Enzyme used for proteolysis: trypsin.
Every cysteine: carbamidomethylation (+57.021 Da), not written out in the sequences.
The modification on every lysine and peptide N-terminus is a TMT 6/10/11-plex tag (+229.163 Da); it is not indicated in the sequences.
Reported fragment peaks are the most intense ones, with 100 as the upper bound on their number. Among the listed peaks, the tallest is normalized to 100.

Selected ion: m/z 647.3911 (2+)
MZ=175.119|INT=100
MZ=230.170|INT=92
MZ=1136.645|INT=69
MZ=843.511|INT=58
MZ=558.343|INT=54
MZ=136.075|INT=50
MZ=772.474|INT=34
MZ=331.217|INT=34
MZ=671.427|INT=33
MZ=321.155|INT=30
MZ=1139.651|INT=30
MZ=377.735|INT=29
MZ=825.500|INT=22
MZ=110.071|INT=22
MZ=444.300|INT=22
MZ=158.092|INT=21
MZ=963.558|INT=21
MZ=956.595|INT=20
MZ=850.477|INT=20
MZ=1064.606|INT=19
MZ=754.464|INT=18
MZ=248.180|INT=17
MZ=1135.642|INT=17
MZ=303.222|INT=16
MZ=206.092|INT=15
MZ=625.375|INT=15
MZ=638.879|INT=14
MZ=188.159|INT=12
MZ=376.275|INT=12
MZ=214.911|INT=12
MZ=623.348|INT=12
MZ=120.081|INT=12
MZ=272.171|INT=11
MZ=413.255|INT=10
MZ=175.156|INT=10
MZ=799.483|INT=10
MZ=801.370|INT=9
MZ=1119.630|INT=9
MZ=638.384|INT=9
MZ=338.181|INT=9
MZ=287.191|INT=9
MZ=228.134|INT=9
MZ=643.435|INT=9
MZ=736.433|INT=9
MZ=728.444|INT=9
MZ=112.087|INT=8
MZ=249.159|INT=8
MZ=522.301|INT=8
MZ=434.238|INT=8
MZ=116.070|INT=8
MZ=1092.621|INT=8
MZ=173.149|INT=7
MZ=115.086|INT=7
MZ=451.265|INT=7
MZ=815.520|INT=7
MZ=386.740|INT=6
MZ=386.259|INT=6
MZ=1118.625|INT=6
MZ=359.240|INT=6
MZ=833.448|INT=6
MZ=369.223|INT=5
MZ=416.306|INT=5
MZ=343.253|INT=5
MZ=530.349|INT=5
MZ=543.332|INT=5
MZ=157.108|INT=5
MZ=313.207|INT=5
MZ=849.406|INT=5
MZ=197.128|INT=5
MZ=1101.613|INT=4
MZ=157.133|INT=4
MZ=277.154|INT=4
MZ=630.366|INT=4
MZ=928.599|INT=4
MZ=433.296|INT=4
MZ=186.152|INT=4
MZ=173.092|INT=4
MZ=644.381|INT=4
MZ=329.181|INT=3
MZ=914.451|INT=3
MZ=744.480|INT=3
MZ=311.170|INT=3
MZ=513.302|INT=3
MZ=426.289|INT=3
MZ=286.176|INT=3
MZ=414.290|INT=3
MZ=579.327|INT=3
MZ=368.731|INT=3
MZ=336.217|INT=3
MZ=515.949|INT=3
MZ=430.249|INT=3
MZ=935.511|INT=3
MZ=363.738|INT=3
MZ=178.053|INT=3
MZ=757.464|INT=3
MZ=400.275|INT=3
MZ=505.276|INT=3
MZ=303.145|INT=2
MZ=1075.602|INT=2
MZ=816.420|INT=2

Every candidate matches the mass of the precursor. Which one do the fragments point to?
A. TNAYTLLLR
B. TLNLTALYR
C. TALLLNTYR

B = TLNLTALYR.

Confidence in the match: near certain, 99%
Peak annotations: [(112.087, "immonium R-17"), (136.075, "immonium Y"), (157.108, "y1-18"), (158.092, "y1-17"), (173.092, "int(TA)"), (175.119, "y1"), (228.134, "int(LN)"), (230.170, "intact tag"), (249.159, "int(LY-28)"), (277.154, "int(LY)"), (286.176, "int(LTA)"), (303.222, "a1"), (311.170, "int(NLT-18)"), (321.155, "y2-17"), (329.181, "int(NLT)"), (331.217, "b1"), (338.181, "y2"), (416.306, "a2"), (426.289, "b2-18"), (434.238, "y3-17"), (444.300, "b2"), (451.265, "y3"), (505.276, "y4-17"), (522.301, "y4"), (530.349, "a3"), (558.343, "b3"), (623.348, "y5"), (638.384, "parent-18(2+)"), (638.879, "parent-17(2+)"), (643.435, "a4"), (671.427, "b4"), (736.433, "y6"), (744.480, "a5"), (754.464, "b5-18"), (772.474, "b5"), (815.520, "a6"), (825.500, "b6-18"), (833.448, "y7-17"), (843.511, "b6"), (850.477, "y7"), (928.599, "a7"), (956.595, "b7"), (963.558, "y8")]